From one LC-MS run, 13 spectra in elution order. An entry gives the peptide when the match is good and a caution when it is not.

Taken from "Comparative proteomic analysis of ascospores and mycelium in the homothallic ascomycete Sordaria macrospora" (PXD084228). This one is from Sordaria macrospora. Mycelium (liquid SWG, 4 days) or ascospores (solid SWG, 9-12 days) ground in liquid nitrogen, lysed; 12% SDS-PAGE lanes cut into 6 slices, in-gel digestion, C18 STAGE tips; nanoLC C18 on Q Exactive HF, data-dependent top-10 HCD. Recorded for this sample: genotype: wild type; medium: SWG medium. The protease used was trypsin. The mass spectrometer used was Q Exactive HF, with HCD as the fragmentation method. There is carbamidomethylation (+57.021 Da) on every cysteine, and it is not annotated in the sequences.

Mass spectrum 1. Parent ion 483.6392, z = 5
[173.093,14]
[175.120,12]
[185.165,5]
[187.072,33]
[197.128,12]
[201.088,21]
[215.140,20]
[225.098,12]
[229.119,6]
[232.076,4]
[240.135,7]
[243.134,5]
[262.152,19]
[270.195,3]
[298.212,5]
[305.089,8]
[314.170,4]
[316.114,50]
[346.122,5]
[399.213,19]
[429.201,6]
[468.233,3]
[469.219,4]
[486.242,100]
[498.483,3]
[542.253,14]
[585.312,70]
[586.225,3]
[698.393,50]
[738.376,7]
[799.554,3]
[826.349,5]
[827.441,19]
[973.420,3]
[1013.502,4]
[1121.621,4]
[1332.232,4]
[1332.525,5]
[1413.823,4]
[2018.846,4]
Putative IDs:
1) KEIETHCANFGLDAELVSHSR with an M+1 precursor [almost certain]
Backbone bonds with an ion: 10 of 20; Protein: Elongation factor 3 (SMACR_03040, A0A8S8ZNZ7); Taxon: Sordaria macrospora
Fragment matches:
[173.093,14] = int. AE-CO
[175.120,12] = y1+
[185.165,5] = unassigned
[187.072,33] = int. DA
[197.128,12] = unassigned
[201.088,21] = int. AE
[215.140,20] = int. EI-CO
[225.098,12] = int. SH
[229.119,6] = int. LD
[232.076,4] = int. CA
[240.135,7] = b2-H2O+
[243.134,5] = int. EI
[262.152,19] = y2+
[270.195,3] = unassigned
[298.212,5] = unassigned
[305.089,8] = unassigned
[314.170,4] = int. AEL
[316.114,50] = int. DAE
[346.122,5] = int. CAN
[399.213,19] = y3+
[429.201,6] = int. LDAE
[468.233,3] = y4-H2O+
[469.219,4] = y4-NH3+
[486.242,100] = y4+
[498.483,3] = unassigned
[542.253,14] = b9++
[585.312,70] = y5+
[586.225,3] = unassigned
[698.393,50] = y6+
[738.376,7] = b6+
[799.554,3] = unassigned
[826.349,5] = unassigned
[827.441,19] = y7+
[973.420,3] = unassigned
[1013.502,4] = y9+
[1121.621,4] = unassigned
[1332.232,4] = unassigned
[1332.525,5] = unassigned
[1413.823,4] = unassigned
[2018.846,4] = unassigned

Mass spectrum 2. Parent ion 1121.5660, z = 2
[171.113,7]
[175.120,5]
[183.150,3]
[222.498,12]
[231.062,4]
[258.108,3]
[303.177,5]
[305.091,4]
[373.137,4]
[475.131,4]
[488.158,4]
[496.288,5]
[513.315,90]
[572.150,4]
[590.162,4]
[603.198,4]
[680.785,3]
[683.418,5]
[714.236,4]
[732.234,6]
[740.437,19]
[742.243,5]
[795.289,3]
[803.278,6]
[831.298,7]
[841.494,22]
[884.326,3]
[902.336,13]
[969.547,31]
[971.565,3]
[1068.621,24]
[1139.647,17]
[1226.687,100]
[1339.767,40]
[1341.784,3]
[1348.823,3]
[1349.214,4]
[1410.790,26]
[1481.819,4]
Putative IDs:
1) AVEDDDDAAISAVQTGGIPIQR with an M+1 precursor [almost certain]
Backbone bonds with an ion: 14 of 21; Protein: non-specific serine/threonine protein kinase (SMACR_02921, A0A8S8ZXD3); Taxon: Sordaria macrospora
Fragment matches:
[171.113,7] = b2+
[175.120,5] = y1+
[183.150,3] = unassigned
[222.498,12] = unassigned
[231.062,4] = int. DD
[258.108,3] = int. DAA
[303.177,5] = y2+
[305.091,4] = unassigned
[373.137,4] = int. DDAA
[475.131,4] = int. EDDD
[488.158,4] = unassigned
[496.288,5] = y4-NH3+
[513.315,90] = y4+
[572.150,4] = unassigned
[590.162,4] = unassigned
[603.198,4] = unassigned
[680.785,3] = unassigned
[683.418,5] = y6+
[714.236,4] = unassigned
[732.234,6] = unassigned
[740.437,19] = y7+
[742.243,5] = b7-H2O+
[795.289,3] = unassigned
[803.278,6] = unassigned
[831.298,7] = b8+
[841.494,22] = y8+
[884.326,3] = b9-H2O+
[902.336,13] = b9+
[969.547,31] = y9+
[971.565,3] = unassigned
[1068.621,24] = y10+
[1139.647,17] = y11+
[1226.687,100] = y12+
[1339.767,40] = y13+
[1341.784,3] = unassigned
[1348.823,3] = unassigned
[1349.214,4] = unassigned
[1410.790,26] = y14+
[1481.819,4] = y15+

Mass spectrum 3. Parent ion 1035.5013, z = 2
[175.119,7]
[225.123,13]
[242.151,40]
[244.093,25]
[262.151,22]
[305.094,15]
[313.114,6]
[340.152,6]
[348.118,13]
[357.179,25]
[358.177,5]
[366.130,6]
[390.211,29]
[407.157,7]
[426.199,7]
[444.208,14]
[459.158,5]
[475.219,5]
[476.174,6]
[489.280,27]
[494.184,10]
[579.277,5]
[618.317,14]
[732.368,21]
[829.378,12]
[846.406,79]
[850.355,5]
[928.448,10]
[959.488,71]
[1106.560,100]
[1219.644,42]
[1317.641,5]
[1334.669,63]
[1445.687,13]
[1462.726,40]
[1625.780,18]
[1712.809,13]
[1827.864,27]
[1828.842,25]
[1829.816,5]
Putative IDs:
1) LQDSYQDLFINNEVQSR with an M+1 precursor [almost certain]
Backbone bonds with an ion: 15 of 16; Protein: Importin N-terminal domain-containing protein (SMACR_04697, A0A8S8ZN91); Taxon: Sordaria macrospora
Fragment matches:
[175.119,7] = y1+
[225.123,13] = b2-NH3+
[242.151,40] = b2+
[244.093,25] = int. QD
[262.151,22] = y2+
[305.094,15] = unassigned
[313.114,6] = unassigned
[340.152,6] = b3-NH3+
[348.118,13] = int. DSY-H2O
[357.179,25] = b3+
[358.177,5] = unassigned
[366.130,6] = int. DSY
[390.211,29] = y3+
[407.157,7] = int. YQD
[426.199,7] = b4-H2O+
[444.208,14] = b4+
[459.158,5] = unassigned
[475.219,5] = unassigned
[476.174,6] = unassigned
[489.280,27] = y4+
[494.184,10] = unassigned
[579.277,5] = unassigned
[618.317,14] = y5+
[732.368,21] = y6+
[829.378,12] = y7-NH3+
[846.406,79] = y7+
[850.355,5] = b7+
[928.448,10] = unassigned
[959.488,71] = y8+
[1106.560,100] = y9+
[1219.644,42] = y10+
[1317.641,5] = y11-NH3+
[1334.669,63] = y11+
[1445.687,13] = y12-NH3+
[1462.726,40] = y12+
[1625.780,18] = y13+
[1712.809,13] = y14+
[1827.864,27] = y15+
[1828.842,25] = unassigned
[1829.816,5] = unassigned

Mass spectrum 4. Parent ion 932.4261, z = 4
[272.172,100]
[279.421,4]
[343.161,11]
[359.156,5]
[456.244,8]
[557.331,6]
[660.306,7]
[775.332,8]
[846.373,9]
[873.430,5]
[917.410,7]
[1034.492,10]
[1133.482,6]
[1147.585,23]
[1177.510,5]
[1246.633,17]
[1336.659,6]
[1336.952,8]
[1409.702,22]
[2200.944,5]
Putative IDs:
1) DQLTETNLEQVADDSHPPQTETAASEAADSWDPR with an M+2 precursor [about even]
Fragment matches:
[272.172,100] = y2+
[279.421,4] = unassigned
[343.161,11] = unassigned
[359.156,5] = int. QTE
[456.244,8] = unassigned
[557.331,6] = unassigned
[660.306,7] = y5+
[775.332,8] = y6+
[846.373,9] = y7+
[873.430,5] = unassigned
[917.410,7] = y8+
[1034.492,10] = unassigned
[1133.482,6] = y10+
[1147.585,23] = unassigned
[1177.510,5] = unassigned
[1246.633,17] = unassigned
[1336.659,6] = unassigned
[1336.952,8] = unassigned
[1409.702,22] = unassigned
[2200.944,5] = unassigned

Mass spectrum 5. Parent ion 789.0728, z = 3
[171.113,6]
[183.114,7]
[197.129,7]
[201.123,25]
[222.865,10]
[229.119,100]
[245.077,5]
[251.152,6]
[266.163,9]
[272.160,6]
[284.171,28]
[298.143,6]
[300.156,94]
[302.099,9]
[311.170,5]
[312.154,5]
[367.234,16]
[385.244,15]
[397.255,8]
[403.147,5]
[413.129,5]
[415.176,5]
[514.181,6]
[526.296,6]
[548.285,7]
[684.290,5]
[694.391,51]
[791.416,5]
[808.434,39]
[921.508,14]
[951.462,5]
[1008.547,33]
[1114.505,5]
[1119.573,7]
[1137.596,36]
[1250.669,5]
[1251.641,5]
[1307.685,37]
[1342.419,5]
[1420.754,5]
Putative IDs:
1) LDAITEGDELGIESINPAEIHK with an M+1 precursor [almost certain]
Backbone bonds with an ion: 13 of 21; Protein: Helicase-like protein (SMACR_05247, A0A8S8ZWK9); Taxon: Sordaria macrospora
Fragment matches:
[171.113,6] = int. LG
[183.114,7] = unassigned
[197.129,7] = unassigned
[201.123,25] = a2+
[222.865,10] = unassigned
[229.119,100] = b2+
[245.077,5] = int. DE
[251.152,6] = unassigned
[266.163,9] = y2-H2O+
[272.160,6] = a3+
[284.171,28] = y2+
[298.143,6] = unassigned
[300.156,94] = b3+
[302.099,9] = int. EGD
[311.170,5] = unassigned
[312.154,5] = unassigned
[367.234,16] = unassigned
[385.244,15] = unassigned
[397.255,8] = y3+
[403.147,5] = int. TEGD
[413.129,5] = unassigned
[415.176,5] = unassigned
[514.181,6] = unassigned
[526.296,6] = y4+
[548.285,7] = int. PAEIH
[684.290,5] = unassigned
[694.391,51] = y6+
[791.416,5] = y7-NH3+
[808.434,39] = y7+
[921.508,14] = y8+
[951.462,5] = unassigned
[1008.547,33] = y9+
[1114.505,5] = b11+
[1119.573,7] = y10-H2O+
[1137.596,36] = y10+
[1250.669,5] = y11+
[1251.641,5] = unassigned
[1307.685,37] = y12+
[1342.419,5] = unassigned
[1420.754,5] = y13+

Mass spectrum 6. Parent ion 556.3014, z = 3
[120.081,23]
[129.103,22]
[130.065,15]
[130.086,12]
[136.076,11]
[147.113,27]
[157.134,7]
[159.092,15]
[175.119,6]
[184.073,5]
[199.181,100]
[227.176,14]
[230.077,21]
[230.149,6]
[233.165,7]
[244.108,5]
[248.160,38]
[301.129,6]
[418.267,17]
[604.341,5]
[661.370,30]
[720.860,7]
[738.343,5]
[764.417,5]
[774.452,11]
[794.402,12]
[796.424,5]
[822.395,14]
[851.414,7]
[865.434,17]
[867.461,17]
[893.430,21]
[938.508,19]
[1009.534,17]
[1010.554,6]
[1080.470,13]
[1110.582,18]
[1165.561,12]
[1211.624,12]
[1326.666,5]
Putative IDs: not identified

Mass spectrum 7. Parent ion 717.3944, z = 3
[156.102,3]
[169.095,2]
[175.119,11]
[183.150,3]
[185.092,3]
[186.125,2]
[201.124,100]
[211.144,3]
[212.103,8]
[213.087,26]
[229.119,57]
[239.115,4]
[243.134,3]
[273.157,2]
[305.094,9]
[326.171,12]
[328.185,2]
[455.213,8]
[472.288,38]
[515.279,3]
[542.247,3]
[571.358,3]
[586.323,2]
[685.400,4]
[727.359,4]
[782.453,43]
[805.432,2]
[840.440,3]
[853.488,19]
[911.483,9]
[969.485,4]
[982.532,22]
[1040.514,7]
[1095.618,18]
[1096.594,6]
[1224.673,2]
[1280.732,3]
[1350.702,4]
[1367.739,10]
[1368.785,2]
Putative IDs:
1) DIVPDLESGKIEAPNVPSLR with an M+1 precursor [almost certain]
Backbone bonds with an ion: 11 of 19; Protein: Uncharacterized protein (SMACR_01296, A0A8S8ZXU3); Taxon: Sordaria macrospora
Fragment matches:
[156.102,3] = unassigned
[169.095,2] = int. AP
[175.119,11] = y1+
[183.150,3] = unassigned
[185.092,3] = int. PS
[186.125,2] = int. GK
[201.124,100] = a2+
[211.144,3] = unassigned
[212.103,8] = int. PN
[213.087,26] = int. PD
[229.119,57] = b2+
[239.115,4] = unassigned
[243.134,3] = int. LE
[273.157,2] = int. SGK
[305.094,9] = unassigned
[326.171,12] = int. PDL
[328.185,2] = b3+
[455.213,8] = int. PDLE
[472.288,38] = y4+
[515.279,3] = unassigned
[542.247,3] = int. PDLES
[571.358,3] = y5+
[586.323,2] = unassigned
[685.400,4] = y6+
[727.359,4] = unassigned
[782.453,43] = y7+
[805.432,2] = unassigned
[840.440,3] = unassigned
[853.488,19] = y8+
[911.483,9] = y17++
[969.485,4] = unassigned
[982.532,22] = y9+
[1040.514,7] = unassigned
[1095.618,18] = y10+
[1096.594,6] = unassigned
[1224.673,2] = unassigned
[1280.732,3] = y12+
[1350.702,4] = unassigned
[1367.739,10] = unassigned
[1368.785,2] = unassigned

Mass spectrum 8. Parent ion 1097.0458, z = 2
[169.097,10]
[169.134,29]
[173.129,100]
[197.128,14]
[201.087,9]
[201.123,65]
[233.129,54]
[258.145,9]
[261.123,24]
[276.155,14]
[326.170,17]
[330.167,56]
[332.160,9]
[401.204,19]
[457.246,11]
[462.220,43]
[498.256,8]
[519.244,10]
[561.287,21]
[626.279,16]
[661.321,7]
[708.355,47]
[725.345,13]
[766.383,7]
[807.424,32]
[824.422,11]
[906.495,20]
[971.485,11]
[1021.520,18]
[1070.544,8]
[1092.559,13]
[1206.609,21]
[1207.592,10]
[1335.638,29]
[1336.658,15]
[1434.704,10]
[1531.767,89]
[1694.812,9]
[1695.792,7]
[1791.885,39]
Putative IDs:
1) SIEAPYPVENADVVFVGEEK with an M+1 precursor [almost certain]
Backbone bonds with an ion: 16 of 19; Protein: assimilatory sulfite reductase (NADPH) (SMACR_00661, A0A8S8ZWQ2); Taxon: Sordaria macrospora
Fragment matches:
[169.097,10] = int. AP
[169.134,29] = int. PV-CO
[173.129,100] = a2+
[197.128,14] = int. PV
[201.087,9] = int. EA
[201.123,65] = b2+
[233.129,54] = int. PY-CO
[258.145,9] = y2-H2O+
[261.123,24] = int. PY
[276.155,14] = y2+
[326.170,17] = int. PVE
[330.167,56] = b3+
[332.160,9] = int. APY
[401.204,19] = b4+
[457.246,11] = int. PYPV
[462.220,43] = y4+
[498.256,8] = b5+
[519.244,10] = unassigned
[561.287,21] = y5+
[626.279,16] = int. PVENAD
[661.321,7] = b6+
[708.355,47] = y6+
[725.345,13] = unassigned
[766.383,7] = y14++
[807.424,32] = y7+
[824.422,11] = unassigned
[906.495,20] = y8+
[971.485,11] = unassigned
[1021.520,18] = y9+
[1070.544,8] = unassigned
[1092.559,13] = y10+
[1206.609,21] = y11+
[1207.592,10] = unassigned
[1335.638,29] = y12+
[1336.658,15] = unassigned
[1434.704,10] = y13+
[1531.767,89] = y14+
[1694.812,9] = y15+
[1695.792,7] = unassigned
[1791.885,39] = y16+

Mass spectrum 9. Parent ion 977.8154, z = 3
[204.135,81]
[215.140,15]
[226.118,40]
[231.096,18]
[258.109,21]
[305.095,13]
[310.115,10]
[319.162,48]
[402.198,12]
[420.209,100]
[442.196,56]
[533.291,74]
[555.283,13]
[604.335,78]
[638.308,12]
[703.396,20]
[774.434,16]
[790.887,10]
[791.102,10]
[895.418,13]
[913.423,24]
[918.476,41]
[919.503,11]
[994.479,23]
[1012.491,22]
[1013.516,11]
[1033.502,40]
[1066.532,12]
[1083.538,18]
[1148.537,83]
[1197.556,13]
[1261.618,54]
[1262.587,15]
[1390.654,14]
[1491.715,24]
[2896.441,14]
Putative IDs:
1) QEPQTDLTVANAGLTEIDDGSAVALTN[Deamidated]GK with an M+2 precursor [highly likely]
Backbone bonds with an ion: 18 of 28; Protein: YAG7-like dimerisation domain-containing protein (SMACR_08269, A0A8S8ZRD1); Taxon: Sordaria macrospora
Fragment matches:
[204.135,81] = y2+
[215.140,15] = int. LT
[226.118,40] = int. PQ
[231.096,18] = int. TE
[258.109,21] = b2+
[305.095,13] = unassigned
[310.115,10] = unassigned
[319.162,48] = y3+
[402.198,12] = y4-H2O+
[420.209,100] = y4+
[442.196,56] = unassigned
[533.291,74] = y5+
[555.283,13] = unassigned
[604.335,78] = y6+
[638.308,12] = unassigned
[703.396,20] = y7+
[774.434,16] = y8+
[790.887,10] = unassigned
[791.102,10] = unassigned
[895.418,13] = b8-H2O+
[913.423,24] = b8+
[918.476,41] = y10+
[919.503,11] = unassigned
[994.479,23] = b9-H2O+
[1012.491,22] = b9+
[1013.516,11] = unassigned
[1033.502,40] = y11+
[1066.532,12] = unassigned
[1083.538,18] = b10+
[1148.537,83] = y12+
[1197.556,13] = b11+
[1261.618,54] = y13+
[1262.587,15] = unassigned
[1390.654,14] = y14+
[1491.715,24] = y15+
[2896.441,14] = unassigned

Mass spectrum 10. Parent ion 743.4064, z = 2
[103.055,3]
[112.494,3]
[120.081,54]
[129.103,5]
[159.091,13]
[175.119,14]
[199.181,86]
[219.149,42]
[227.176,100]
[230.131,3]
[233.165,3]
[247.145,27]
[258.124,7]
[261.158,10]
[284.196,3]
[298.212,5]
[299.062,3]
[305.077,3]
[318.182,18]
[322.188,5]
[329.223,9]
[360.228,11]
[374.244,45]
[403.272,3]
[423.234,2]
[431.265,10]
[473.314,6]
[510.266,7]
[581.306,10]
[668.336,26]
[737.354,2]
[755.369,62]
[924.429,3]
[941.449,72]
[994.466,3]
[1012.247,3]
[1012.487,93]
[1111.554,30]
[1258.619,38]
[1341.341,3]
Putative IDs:
1) LIFVAWSSASTFR with an M+1 precursor [almost certain]
Backbone bonds with an ion: 11 of 12; Protein: Catalase-peroxidase (katG, A0A8S8ZXI8); Taxon: Sordaria macrospora
Fragment matches:
[103.055,3] = unassigned
[112.494,3] = unassigned
[120.081,54] = F immonium
[129.103,5] = unassigned
[159.091,13] = W immonium
[175.119,14] = y1+
[199.181,86] = a2+
[219.149,42] = int. FV-CO
[227.176,100] = b2+
[230.131,3] = int. AW-CO
[233.165,3] = int. IF-CO
[247.145,27] = int. FV
[258.124,7] = int. AW
[261.158,10] = int. IF
[284.196,3] = unassigned
[298.212,5] = unassigned
[299.062,3] = unassigned
[305.077,3] = unassigned
[318.182,18] = int. FVA
[322.188,5] = y2+
[329.223,9] = unassigned
[360.228,11] = int. IFV
[374.244,45] = b3+
[403.272,3] = unassigned
[423.234,2] = y3+
[431.265,10] = int. IFVA
[473.314,6] = b4+
[510.266,7] = y4+
[581.306,10] = y5+
[668.336,26] = y6+
[737.354,2] = y7-H2O+
[755.369,62] = y7+
[924.429,3] = y8-NH3+
[941.449,72] = y8+
[994.466,3] = y9-H2O+
[1012.247,3] = unassigned
[1012.487,93] = y9+
[1111.554,30] = y10+
[1258.619,38] = y11+
[1341.341,3] = unassigned

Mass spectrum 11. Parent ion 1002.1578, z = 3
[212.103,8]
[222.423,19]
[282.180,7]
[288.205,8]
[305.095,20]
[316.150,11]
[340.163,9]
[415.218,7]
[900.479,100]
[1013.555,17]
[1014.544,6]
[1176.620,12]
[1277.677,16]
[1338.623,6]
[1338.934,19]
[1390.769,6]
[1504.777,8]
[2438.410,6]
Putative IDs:
1) VSLDPN[Deamidated]QTFDSTGHNLTYLPGLSEEIR [about even]
2) VSLDPNQTFDSTGHN[Deamidated]LTYLPGLSEEIR [less likely]
3) VSLDPNQTFDSTGHNLTYLPGLSEEIR with an M+1 precursor [less likely]
4) VSLDPNQ[Deamidated]TFDSTGHNLTYLPGLSEEIR [less likely]
Protein: U-box domain-containing protein (SMACR_04077, A0A8S8ZK50); Taxon: Sordaria macrospora
Fragment matches for the leading candidate:
[212.103,8] = unassigned
[222.423,19] = unassigned
[282.180,7] = b3-H2O+
[288.205,8] = y2+
[305.095,20] = unassigned
[316.150,11] = int. SLD
[340.163,9] = unassigned
[415.218,7] = b4+
[900.479,100] = y8+
[1013.555,17] = y9+
[1014.544,6] = unassigned
[1176.620,12] = y10+
[1277.677,16] = y11+
[1338.623,6] = unassigned
[1338.934,19] = unassigned
[1390.769,6] = y12+
[1504.777,8] = y13+
[2438.410,6] = unassigned

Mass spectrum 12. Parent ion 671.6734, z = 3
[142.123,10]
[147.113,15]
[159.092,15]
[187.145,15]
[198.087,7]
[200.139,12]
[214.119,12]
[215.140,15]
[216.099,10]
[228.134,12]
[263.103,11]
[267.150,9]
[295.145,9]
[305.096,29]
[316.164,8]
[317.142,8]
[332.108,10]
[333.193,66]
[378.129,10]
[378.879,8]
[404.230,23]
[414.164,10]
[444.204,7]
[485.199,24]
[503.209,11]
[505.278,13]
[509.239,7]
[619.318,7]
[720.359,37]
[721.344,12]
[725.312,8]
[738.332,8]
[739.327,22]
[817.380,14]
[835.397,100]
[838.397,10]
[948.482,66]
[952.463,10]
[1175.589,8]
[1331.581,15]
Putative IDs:
1) LTN[Deamidated]DFFVNLLDTNTAWK [more likely than not]
Fragment matches:
[142.123,10] = unassigned
[147.113,15] = y1+
[159.092,15] = W immonium
[187.145,15] = a2+
[198.087,7] = int. TN-H2O
[200.139,12] = int. NL-CO
[214.119,12] = int. VN
[215.140,15] = b2+
[216.099,10] = int. TN
[228.134,12] = int. NL
[263.103,11] = int. DF
[267.150,9] = int. FF-CO
[295.145,9] = int. FF
[305.096,29] = unassigned
[316.164,8] = y2-NH3+
[317.142,8] = unassigned
[332.108,10] = int. TN[Deamidated]D
[333.193,66] = y2+
[378.129,10] = int. N[Deamidated]DF
[378.879,8] = unassigned
[404.230,23] = y3+
[414.164,10] = unassigned
[444.204,7] = unassigned
[485.199,24] = unassigned
[503.209,11] = unassigned
[505.278,13] = y4+
[509.239,7] = int. DFFV
[619.318,7] = y5+
[720.359,37] = y6+
[721.344,12] = unassigned
[725.312,8] = unassigned
[738.332,8] = unassigned
[739.327,22] = b6+
[817.380,14] = y7-H2O+
[835.397,100] = y7+
[838.397,10] = b7+
[948.482,66] = y8+
[952.463,10] = unassigned
[1175.589,8] = unassigned
[1331.581,15] = unassigned

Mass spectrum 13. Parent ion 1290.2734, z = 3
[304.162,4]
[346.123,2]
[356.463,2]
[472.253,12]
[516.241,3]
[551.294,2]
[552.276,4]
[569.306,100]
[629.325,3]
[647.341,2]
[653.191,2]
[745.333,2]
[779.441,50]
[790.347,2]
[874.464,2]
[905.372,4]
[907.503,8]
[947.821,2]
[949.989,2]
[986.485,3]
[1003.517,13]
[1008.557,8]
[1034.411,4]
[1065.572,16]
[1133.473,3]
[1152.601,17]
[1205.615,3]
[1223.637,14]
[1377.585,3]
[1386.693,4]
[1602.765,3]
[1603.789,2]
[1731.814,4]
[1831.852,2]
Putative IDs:
1) LSLGEFLNEPSFGGSWADEVEDTYASGTQPLPPAER with an M+2 precursor [highly likely]
Backbone bonds with an ion: 15 of 35; Protein: RRM domain-containing protein (SMACR_01892, A0A8S8ZT56); Taxon: Sordaria macrospora
Fragment matches:
[304.162,4] = y2+
[346.123,2] = int. EDT
[356.463,2] = unassigned
[472.253,12] = y4+
[516.241,3] = unassigned
[551.294,2] = y5-H2O+
[552.276,4] = y5-NH3+
[569.306,100] = y5+
[629.325,3] = b6-H2O+
[647.341,2] = b6+
[653.191,2] = unassigned
[745.333,2] = unassigned
[779.441,50] = y7+
[790.347,2] = unassigned
[874.464,2] = b8+
[905.372,4] = unassigned
[907.503,8] = y8+
[947.821,2] = unassigned
[949.989,2] = unassigned
[986.485,3] = b9-NH3+
[1003.517,13] = b9+
[1008.557,8] = y9+
[1034.411,4] = unassigned
[1065.572,16] = y10+
[1133.473,3] = unassigned
[1152.601,17] = y11+
[1205.615,3] = y12-H2O+
[1223.637,14] = y12+
[1377.585,3] = unassigned
[1386.693,4] = y13+
[1602.765,3] = y15+
[1603.789,2] = unassigned
[1731.814,4] = y16+
[1831.852,2] = unassigned